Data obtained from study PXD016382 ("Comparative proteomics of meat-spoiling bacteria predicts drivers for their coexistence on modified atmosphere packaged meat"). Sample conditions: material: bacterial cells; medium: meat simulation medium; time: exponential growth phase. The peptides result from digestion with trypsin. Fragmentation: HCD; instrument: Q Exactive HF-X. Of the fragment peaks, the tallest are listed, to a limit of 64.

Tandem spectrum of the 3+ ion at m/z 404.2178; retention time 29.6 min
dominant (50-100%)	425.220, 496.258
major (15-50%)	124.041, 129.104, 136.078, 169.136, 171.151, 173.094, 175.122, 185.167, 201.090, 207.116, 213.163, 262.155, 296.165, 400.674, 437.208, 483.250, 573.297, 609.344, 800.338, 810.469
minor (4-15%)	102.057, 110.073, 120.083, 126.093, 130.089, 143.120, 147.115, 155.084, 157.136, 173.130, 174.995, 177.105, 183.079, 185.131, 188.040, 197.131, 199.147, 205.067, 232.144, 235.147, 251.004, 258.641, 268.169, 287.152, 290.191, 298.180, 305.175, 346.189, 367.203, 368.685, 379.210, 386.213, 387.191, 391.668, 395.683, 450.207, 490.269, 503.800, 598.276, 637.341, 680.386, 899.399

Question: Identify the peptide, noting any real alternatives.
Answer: VLVVSDNHGDR
Estimated probability: 99%
Alternatives: none found

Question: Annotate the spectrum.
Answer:
  175.122 y1
  598.276 y5
  800.338 y7
  400.674 y7^2
  899.399 y8
  450.207 y8^2
  213.163 b2
  391.668 y7-H2O^2
  185.167 a2
  110.073 immonium H